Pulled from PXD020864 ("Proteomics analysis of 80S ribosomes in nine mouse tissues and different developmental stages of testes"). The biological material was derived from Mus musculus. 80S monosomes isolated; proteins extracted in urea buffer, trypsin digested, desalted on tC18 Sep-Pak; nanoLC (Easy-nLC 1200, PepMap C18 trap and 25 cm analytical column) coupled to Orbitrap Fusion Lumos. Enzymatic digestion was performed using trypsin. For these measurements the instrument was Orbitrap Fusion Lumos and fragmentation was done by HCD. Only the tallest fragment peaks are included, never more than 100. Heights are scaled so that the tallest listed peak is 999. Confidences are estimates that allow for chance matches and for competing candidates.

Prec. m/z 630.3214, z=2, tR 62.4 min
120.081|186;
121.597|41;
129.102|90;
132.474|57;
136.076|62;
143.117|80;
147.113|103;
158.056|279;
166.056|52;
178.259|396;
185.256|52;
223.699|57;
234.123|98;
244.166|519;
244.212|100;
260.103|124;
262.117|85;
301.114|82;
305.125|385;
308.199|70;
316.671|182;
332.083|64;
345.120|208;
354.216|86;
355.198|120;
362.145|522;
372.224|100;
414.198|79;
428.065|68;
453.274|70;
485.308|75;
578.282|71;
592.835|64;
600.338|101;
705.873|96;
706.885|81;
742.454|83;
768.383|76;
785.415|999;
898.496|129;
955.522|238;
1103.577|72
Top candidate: (carb)-NFGIGQDIQPK (90%)
Monoisotopic mass: 1258.6306 Da
Intensity explained: 67%
Bond coverage: 9 of 10
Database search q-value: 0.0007
Protein: Large ribosomal subunit protein eL8 (Rpl7a, P12970)
Species: Mus musculus
Precursor neutral mass: 1258.628 Da
Order taken from the database: G5-Q6
Assigned peaks: 147.113 [y1 +K]; 244.166 [y2 +P]; 372.224 [y3 +Q]; 485.308 [y4 +I]; 600.338 [y5 +D]; 785.415 [y7 +GQ]; 898.496 [y8 +I]; 955.522 [y9 +G]; 158.056 [b1 +(carb)-N]; 305.125 [b2 +F]; 362.145 [b3 +G]; 129.102 [y1-H2O]; 354.216 [y3-H2O]; 355.198 [y3-NH3]; 768.383 [y7-NH3]; 345.120 [b3-NH3]; 301.114 [internal-GQD]; 414.198 [internal-IGQD]; 120.081 [F immonium]